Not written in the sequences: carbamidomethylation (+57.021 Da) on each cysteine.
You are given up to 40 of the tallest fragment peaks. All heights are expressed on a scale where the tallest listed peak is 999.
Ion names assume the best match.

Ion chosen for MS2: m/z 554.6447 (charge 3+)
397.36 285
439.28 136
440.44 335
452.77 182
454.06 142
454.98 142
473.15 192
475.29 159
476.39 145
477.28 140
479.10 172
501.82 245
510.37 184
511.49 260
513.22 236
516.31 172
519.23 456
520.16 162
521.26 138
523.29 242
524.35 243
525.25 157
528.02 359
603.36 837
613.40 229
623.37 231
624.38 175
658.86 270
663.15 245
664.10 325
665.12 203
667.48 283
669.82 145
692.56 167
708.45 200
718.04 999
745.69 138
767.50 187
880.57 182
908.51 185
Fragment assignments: y8++ 511.49, y10++ 603.36, b6-H2O+ 623.37, y11++ 667.48, y5+ 692.56, y12++ 718.04, y13++ 767.50, y7+ 908.51
Interpretation: QVTQLAIDTEER[+10.0083]LK[+8.0142]
Confidence: confident, 99%
Modifications: a heavy SILAC label on R12 and a heavy SILAC label on K14 | Chemical formula: C58[13C]12H122N14[15N]6O25 | Intensity explained: 32% | Backbone bonds with an ion: 7 of 13 | From protein: Eukaryotic translation initiation factor 4 gamma 1 (EIF4G1, Q04637) | Position in protein: 782-795 | Species: Homo sapiens | Neutral mass: 1660.912 Da

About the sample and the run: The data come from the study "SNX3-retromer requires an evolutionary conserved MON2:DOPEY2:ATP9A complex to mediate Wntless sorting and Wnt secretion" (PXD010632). The sample derives from Homo sapiens. Protease used: trypsin. Spectra from LTQ Orbitrap Velos, fragmentation method CID. Fragments were measured at unit resolution, so match them within 0.5 m/z.